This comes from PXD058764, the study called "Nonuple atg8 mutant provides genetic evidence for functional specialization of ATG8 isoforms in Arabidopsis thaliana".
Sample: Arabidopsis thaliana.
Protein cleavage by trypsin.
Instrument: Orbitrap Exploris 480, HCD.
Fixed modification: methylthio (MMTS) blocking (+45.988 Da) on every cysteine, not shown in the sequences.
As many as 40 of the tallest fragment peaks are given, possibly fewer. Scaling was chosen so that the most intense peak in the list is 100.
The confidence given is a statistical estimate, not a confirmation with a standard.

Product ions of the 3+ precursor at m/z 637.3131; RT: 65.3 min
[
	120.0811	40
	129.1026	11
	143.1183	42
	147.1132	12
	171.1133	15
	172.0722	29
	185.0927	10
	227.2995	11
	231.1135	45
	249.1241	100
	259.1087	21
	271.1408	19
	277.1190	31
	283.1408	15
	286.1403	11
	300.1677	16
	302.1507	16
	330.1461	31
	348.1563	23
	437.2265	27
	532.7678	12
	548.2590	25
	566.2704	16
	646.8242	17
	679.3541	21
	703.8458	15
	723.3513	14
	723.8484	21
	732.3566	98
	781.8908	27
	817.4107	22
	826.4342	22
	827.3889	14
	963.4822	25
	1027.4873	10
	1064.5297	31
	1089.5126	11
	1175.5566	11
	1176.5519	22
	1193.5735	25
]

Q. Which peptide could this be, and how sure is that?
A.
#1 EFAVGNVETHFIEHH[Oxidation]K 85%
#2 none of these 15%

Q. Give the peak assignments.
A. 120.08 (immonium F), 129.10 (y1-18), 143.12 (int AV-28), 147.11 (y1), 171.11 (int AV), 172.07 (int GN), 249.12 (a2), 259.11 (b2-18), 271.14 (int VGN), 277.12 (b2), 283.14 (y2-17), 300.17 (y2), 330.15 (b3-18), 348.16 (b3), 437.23 (y3), 532.77 (y8^2), 548.26 (y4-18), 566.27 (y4), 646.82 (y10^2), 679.35 (y5), 703.85 (y11^2), 723.35 (y12-18^2), 723.85 (y12-17^2), 732.36 (y12^2), 781.89 (y13^2), 817.41 (y14^2), 963.48 (y7), 1064.53 (y8), 1175.56 (y9-18), 1176.55 (y9-17), 1193.57 (y9)

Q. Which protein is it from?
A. Methylcrotonoyl-CoA carboxylase subunit alpha, mitochondrial (MCCA, Q42523), residues 468 to 483 (shared; other genes: 2).

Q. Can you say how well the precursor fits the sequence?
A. Computed m/z 637.3112, giving +2.9 ppm error.

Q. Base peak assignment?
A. The signal at m/z 249.1241 is annotated a2: the first 2 residues (EF), charge 1+, minus CO.

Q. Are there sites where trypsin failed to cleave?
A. No missed cleavages.